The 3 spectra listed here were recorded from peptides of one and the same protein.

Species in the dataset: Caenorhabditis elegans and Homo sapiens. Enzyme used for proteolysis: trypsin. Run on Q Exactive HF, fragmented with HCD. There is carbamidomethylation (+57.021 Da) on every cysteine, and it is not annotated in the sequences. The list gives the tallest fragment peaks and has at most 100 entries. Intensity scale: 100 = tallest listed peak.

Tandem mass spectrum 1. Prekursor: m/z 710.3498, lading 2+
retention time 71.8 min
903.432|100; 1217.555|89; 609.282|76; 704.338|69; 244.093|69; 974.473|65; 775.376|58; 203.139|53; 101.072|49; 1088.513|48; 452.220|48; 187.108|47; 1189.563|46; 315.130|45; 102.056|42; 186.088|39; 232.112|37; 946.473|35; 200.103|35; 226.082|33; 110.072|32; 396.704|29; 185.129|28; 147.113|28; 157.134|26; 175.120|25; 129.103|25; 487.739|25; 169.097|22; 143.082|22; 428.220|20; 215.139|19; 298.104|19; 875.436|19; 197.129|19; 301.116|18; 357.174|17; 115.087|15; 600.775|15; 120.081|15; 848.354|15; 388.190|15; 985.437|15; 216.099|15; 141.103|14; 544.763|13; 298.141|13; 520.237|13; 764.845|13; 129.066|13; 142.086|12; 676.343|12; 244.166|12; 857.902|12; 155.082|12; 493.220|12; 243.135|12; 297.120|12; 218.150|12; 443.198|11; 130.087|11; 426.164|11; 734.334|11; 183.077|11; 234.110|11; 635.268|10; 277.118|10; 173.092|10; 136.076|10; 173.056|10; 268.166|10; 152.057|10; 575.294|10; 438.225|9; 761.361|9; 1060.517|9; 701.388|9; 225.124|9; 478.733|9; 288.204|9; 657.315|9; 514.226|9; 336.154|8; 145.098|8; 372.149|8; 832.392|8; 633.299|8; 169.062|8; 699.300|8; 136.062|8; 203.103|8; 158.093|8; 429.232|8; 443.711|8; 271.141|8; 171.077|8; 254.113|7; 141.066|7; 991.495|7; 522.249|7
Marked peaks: 203.139: y2+ +LA; 143.082: b2+ +AA; 575.294: b5+ +ERF; 704.338: b6+ +E; 775.376: b7+ +A; 388.190: b7++; 903.432: b8+ +Q; 452.220: b8++; 974.473: b9+ +A; 487.739: b9++; 1088.513: b10+ +N; 544.763: b10++; 1217.555: b11+ +E; 609.282: b11++; 185.129: y2-H2O+; 254.113: b3-H2O+; 443.711: b8-NH3++; 478.733: b9-H2O++; 657.315: b12-NH3++; 115.087: a2+; 676.343: a6+; 875.436: a8+; 946.473: a9+; 1060.517: a10+; 1189.563: a11+; 271.141: internal-AQA; 297.120: internal-ANE-H2O; 315.130: internal-ANE; 357.174: internal-NEL; 101.072: immonium Q; 102.056: immonium E; 120.081: immonium F
Peptide: AAERFEAQANELA
Confidence: firm, 99%

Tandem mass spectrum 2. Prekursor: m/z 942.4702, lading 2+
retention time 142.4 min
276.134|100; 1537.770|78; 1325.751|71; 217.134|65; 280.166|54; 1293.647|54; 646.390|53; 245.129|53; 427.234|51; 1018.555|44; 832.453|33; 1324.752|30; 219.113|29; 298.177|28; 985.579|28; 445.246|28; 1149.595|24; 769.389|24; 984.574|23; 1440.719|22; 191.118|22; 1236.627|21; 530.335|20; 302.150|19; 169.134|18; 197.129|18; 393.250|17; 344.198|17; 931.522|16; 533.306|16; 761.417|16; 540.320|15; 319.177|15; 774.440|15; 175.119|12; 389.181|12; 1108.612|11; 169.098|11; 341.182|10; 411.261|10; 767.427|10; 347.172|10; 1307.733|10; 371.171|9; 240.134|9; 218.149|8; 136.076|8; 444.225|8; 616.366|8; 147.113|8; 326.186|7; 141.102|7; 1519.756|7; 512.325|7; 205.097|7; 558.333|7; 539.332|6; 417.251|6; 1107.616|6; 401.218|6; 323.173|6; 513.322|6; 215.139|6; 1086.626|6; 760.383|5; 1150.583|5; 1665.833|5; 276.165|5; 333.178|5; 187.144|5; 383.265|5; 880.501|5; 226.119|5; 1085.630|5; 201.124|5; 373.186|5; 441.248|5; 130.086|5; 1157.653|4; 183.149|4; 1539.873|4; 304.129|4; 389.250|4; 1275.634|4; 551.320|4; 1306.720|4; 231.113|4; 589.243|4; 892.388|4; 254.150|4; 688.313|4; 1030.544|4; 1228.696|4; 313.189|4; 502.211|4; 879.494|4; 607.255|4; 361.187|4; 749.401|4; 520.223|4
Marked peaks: 175.119: y1+ +R; 276.165: y2+ +T; 389.250: y3+ +L; 533.306: y5+ +GS; 646.390: y6+ +L; 761.417: y7+ +D; 832.453: y8+ +A; 931.522: y9+ +V; 1018.555: y10+ +S; 1149.595: y11+ +M; 1236.627: y12+ +S; 1293.647: y13+ +G; 1440.719: y14+ +F; 1537.770: y15+ +P; 769.389: y15++; 1665.833: y17+ +GA; 219.113: b2+ +AF; 276.134: b3+ +G; 347.172: b4+ +A; 444.225: b5+ +P; 1275.634: y13-H2O+; 1519.756: y15-H2O+; 760.383: y15-H2O++; 191.118: a2+; 319.177: a4+; 226.119: internal-GAP; 302.150: internal-PFG; 373.186: internal-FGAP; 389.181: internal-PFGS; 520.223: internal-PFGSM; 607.255: internal-PFGSMS
Peptide: AFGAPFGSMSVADLGSLTR
Confidence: firm, 99%

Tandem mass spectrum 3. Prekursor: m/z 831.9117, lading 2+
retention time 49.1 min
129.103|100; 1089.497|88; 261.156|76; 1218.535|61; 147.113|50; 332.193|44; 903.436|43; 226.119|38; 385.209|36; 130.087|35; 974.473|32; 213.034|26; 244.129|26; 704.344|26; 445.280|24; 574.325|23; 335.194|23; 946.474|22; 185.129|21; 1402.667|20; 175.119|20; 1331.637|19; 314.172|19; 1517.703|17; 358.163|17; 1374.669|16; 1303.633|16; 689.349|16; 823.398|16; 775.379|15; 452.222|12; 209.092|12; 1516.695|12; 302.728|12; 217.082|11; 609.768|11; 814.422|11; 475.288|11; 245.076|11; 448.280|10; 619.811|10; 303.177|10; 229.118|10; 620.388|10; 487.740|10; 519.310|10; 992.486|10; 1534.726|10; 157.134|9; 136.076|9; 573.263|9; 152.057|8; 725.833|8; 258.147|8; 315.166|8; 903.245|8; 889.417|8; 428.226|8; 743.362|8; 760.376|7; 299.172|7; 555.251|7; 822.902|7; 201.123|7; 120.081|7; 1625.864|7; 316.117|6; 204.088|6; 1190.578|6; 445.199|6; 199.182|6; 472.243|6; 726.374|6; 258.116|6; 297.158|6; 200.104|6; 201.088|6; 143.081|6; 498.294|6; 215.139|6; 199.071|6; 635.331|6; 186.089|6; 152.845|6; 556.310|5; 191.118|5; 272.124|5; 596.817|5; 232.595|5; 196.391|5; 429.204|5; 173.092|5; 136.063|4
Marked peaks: 147.113: y1+ +K; 261.156: y2+ +N; 332.193: y3+ +A; 445.280: y4+ +L; 574.325: y5+ +E; 689.349: y6+ +N[+0.9840]; 760.376: y7+ +A; 143.081: b2+ +AA; 272.124: b3+ +E; 428.226: b4+ +R; 704.344: b6+ +FE; 775.379: b7+ +A; 903.436: b8+ +Q; 452.222: b8++; 974.473: b9+ +A; 487.740: b9++; 1089.497: b10+ +N[+0.9840]; 1218.535: b11+ +E; 609.768: b11++; 1331.637: b12+ +L; 1402.667: b13+ +A; 1516.695: b14+ +N; 129.103: y1-H2O+; 130.087: y1-NH3+; 315.166: y3-NH3+; 556.310: y5-H2O+; 743.362: y7-NH3+; 1374.669: y12-NH3+; 244.129: a3+; 946.474: a9+; 1303.633: a12+; 822.902: prec-H2O++; 823.398: prec-NH3++; 157.134: internal-LA-CO; 173.092: internal-AE-CO; 185.129: internal-LA; 186.089: internal-AN; 200.104: internal-AQ; 201.088: internal-AE; 217.082: internal-N[+0.9840]E-CO; 245.076: internal-N[+0.9840]E; 299.172: internal-LAN; 314.172: internal-ELA; 316.117: internal-AN[+0.9840]E; 358.163: internal-N[+0.9840]EL; 120.081: immonium F; 1517.703: b14+ iso1
Peptide: AAERFEAQAN[+0.9840]ELANK
Confidence: firm, 99%

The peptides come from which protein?
Paramyosin (unc-15, P10567, Caenorhabditis elegans).

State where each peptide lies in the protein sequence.
AFGAPFGSMSVADLGSLTR (19-37), AAERFEAQANELA (175-187), AAERFEAQANELANK (175-189).

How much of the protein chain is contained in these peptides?
covered=34; length=872 residues; coverage=4%